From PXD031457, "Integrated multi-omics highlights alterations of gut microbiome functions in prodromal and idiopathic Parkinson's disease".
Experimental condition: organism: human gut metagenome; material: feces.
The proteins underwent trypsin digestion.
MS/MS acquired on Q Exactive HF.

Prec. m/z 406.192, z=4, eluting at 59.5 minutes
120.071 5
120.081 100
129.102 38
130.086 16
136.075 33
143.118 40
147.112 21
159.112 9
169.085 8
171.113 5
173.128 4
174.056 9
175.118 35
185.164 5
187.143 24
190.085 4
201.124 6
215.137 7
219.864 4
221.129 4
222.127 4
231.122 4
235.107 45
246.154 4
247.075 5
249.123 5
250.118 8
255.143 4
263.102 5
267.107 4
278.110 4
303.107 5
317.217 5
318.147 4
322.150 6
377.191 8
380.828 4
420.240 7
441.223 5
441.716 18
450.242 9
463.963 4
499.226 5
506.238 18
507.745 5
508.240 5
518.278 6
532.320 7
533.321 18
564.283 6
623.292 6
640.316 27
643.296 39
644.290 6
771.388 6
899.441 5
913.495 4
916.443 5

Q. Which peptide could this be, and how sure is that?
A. MDFTLDQKHEMAR (firm)

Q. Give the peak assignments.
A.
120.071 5 n/a
120.081 100 imm F
129.102 38 n/a
130.086 16 n/a
136.075 33 n/a
143.118 40 n/a
147.112 21 n/a
159.112 9 n/a
169.085 8 n/a
171.113 5 n/a
173.128 4 n/a
174.056 9 n/a
175.118 35 y1
185.164 5 n/a
187.143 24 n/a
190.085 4 n/a
201.124 6 n/a
215.137 7 n/a
219.864 4 n/a
221.129 4 n/a
222.127 4 n/a
231.122 4 n/a
235.107 45 n/a
246.154 4 y2
247.075 5 b2
249.123 5 n/a
250.118 8 n/a
255.143 4 n/a
263.102 5 n/a
267.107 4 n/a
278.110 4 n/a
303.107 5 n/a
317.217 5 n/a
318.147 4 n/a
322.150 6 y5^2+
377.191 8 y3
380.828 4 n/a
420.240 7 n/a
441.223 5 y7-18^2+
441.716 18 y7-17^2+
450.242 9 n/a
463.963 4 n/a
499.226 5 y8-17^2+
506.238 18 y4
507.745 5 y8^2+
508.240 5 n/a
518.278 6 n/a
532.320 7 n/a
533.321 18 n/a
564.283 6 y9^2+
623.292 6 b10^2+
640.316 27 n/a
643.296 39 y5
644.290 6 n/a
771.388 6 y6
899.441 5 y7
913.495 4 n/a
916.443 5 n/a

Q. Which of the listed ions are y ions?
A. y1, y2, y3, y4, y5, y6, y7, y8 and y9.

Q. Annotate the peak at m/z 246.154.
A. The peak at m/z 246.154 comes from y2, that is, the last 2 residues (AR), charge 1+.

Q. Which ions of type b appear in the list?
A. b2 and b10.

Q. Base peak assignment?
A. That's imm F at m/z 120.081, in other words the immonium ion of phenylalanine.